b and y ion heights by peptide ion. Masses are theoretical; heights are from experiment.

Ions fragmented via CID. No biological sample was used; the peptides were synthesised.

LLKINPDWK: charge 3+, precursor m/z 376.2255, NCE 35
227.175 19 b2
273.140 88 y4 2+
291.702 60 b5 2+
333.192 16 y2
340.229 3 b6 2+
397.742 7 b7 2+
448.219 4 y3
450.751 28 y7 2+
490.782 1 b8 2+
507.293 22 y8 2+
545.272 100 y4
582.397 29 b5

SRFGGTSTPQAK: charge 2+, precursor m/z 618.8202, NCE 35
218.150 12 y2
244.140 6 b2
346.208 2 y3
391.209 1 b3
443.261 64 y4
446.220 1 b9 2+
448.230 2 b4
497.254 1 y10 2+
505.252 3 b5
510.249 5 b10 2+
544.309 7 y5
545.767 8 b11 2+
575.304 1 y11 2+
606.299 8 b6
631.341 4 y6
693.331 9 b7
732.389 5 y7
789.410 3 y8
794.379 100 b8
846.432 8 y9
891.432 1 b9
993.500 18 y10
1019.490 41 b10
1090.528 38 b11

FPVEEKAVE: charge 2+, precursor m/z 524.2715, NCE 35
245.128 10 b2
247.129 4 y2
318.166 1 y3
344.197 5 b3
352.677 1 y6 2+
401.211 2 b7 2+
402.211 4 y7 2+
446.261 3 y4
450.737 100 y8 2+
473.239 12 b4
575.304 15 y5
602.282 3 b5
704.346 21 y6
730.377 7 b6
801.414 5 b7
803.415 30 y7
900.467 18 y8

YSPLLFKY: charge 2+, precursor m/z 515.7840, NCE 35
182.081 6 y1
251.103 23 b2
310.176 5 y2
390.736 100 y6 2+
425.247 2 b7 2+
434.252 2 y7 2+
457.245 10 y3
461.239 3 b4
570.329 9 y4
574.324 9 b5
683.413 3 y5
721.392 11 b6
780.465 63 y6
849.487 12 b7
867.497 2 y7

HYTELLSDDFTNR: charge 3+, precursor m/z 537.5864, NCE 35
175.119 7 y1
201.592 3 b3 2+
269.143 3 y4 2+
289.162 13 y2
301.130 2 b2
322.656 7 b5 2+
326.656 6 y5 2+
379.198 97 b6 2+
384.170 15 y6 2+
390.210 67 y3
422.714 98 b7 2+
427.686 100 y7 2+
480.227 15 b8 2+
484.228 25 y8 2+
531.220 93 b4
537.278 2 y4
605.291 2 y10 2+
611.275 60 b10 2+
644.304 93 b5
652.305 54 y5
655.815 4 y11 2+
661.799 28 b11 2+
718.820 8 b12 2+
737.346 4 y12 2+
757.388 93 b6
767.332 38 y6
844.420 12 b7
854.364 55 y7
959.447 3 b8
967.448 1 y8
1074.474 15 b9

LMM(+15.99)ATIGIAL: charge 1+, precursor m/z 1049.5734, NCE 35
463.204 6 b4
486.329 6 y5
564.252 9 b5
587.376 14 y6
658.413 6 y7
677.336 46 b6
734.358 23 b7
805.449 29 y8
847.442 100 b8
918.479 83 b9

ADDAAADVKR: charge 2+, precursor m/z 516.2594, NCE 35
175.119 8 y1
187.071 20 b2
294.677 2 y5 2+
302.098 46 b3
303.214 14 y2
330.195 10 y6 2+
365.714 66 y7 2+
373.135 28 b4
402.282 47 y3
423.227 85 y8 2+
429.204 2 b9 2+
444.173 36 b5
480.741 8 y9 2+
588.346 100 y5
630.237 13 b7
659.383 96 y6
729.305 9 b8
730.421 44 y7
845.448 20 y8

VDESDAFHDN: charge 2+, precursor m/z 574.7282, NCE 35
215.103 43 b2
248.088 5 y2
344.145 21 b3
385.147 53 y3
403.159 2 y7 2+
431.177 13 b4
451.188 11 b8 2+
467.680 15 y8 2+
508.701 53 b9 2+
525.194 8 y9 2+
532.215 57 y4
546.204 30 b5
603.252 47 y5
617.241 18 b6
718.279 62 y6
764.310 21 b7
805.311 95 y7
901.369 13 b8
934.354 100 y8
1016.396 82 b9
1049.381 29 y9

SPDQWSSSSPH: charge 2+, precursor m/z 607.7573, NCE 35
185.092 4 b2
253.130 14 y2
300.119 8 b3
340.162 8 y3
427.194 11 y4
428.178 27 b4
458.201 7 y8 2+
514.226 43 y5
564.241 32 y10 2+
601.258 31 y6
614.257 1 b5
701.289 7 b6
787.337 100 y7
788.321 37 b7
875.353 2 b8
915.396 27 y8
962.385 5 b9
1030.422 14 y9
1059.438 3 b10

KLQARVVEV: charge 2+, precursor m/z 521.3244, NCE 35
242.186 5 b2
247.129 4 y2
346.197 2 y3
348.729 5 b6 2+
370.245 5 b3
398.264 12 b7 2+
400.735 2 y7 2+
441.282 5 b4
445.266 4 y4
457.277 5 y8 2+
462.785 100 b8 2+
597.383 4 b5
601.367 2 y5
672.404 14 y6
696.452 5 b6
795.520 18 b7
800.462 40 y7
913.547 33 y8
924.562 4 b8

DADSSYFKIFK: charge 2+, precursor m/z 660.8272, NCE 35
187.071 3 b2
294.181 47 y2
302.098 28 b3
341.718 2 y5 2+
389.130 19 b4
407.265 40 y3
423.250 11 y6 2+
457.698 14 b8 2+
466.766 14 y7 2+
476.162 9 b5
510.282 100 y8 2+
514.240 10 b9 2+
535.360 37 y4
567.795 99 y9 2+
587.774 10 b10 2+
603.314 82 y10 2+
639.226 39 b6
682.429 55 y5
786.294 19 b7
845.492 69 y6
914.389 11 b8
932.524 69 y7
1019.556 57 y8
1027.473 53 b9
1134.583 29 y9
1174.542 33 b10

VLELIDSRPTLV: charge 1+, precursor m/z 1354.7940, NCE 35
429.271 2 y4
455.286 2 b4
568.370 3 b5
585.372 2 y5
672.404 100 y6
770.429 2 b7
787.431 3 y7
926.531 20 b8
1013.599 25 y9
1124.631 4 b10
1142.642 4 y10
1237.715 17 b11
1255.726 33 y11

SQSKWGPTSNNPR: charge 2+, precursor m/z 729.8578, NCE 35
216.098 8 b2
272.172 5 y2
303.130 5 b3
386.215 3 y3
431.225 7 b4
500.258 3 y4
514.749 1 y9 2+
578.797 15 y10 2+
587.290 8 y5
617.304 37 b5
622.313 27 y11 2+
674.326 12 b6
686.342 4 y12 2+
688.337 3 y6
785.390 34 y7
842.411 100 y8
872.426 2 b8
1028.491 85 y9
1073.501 2 b10
1156.586 6 y10
1187.544 5 b11
1243.618 6 y11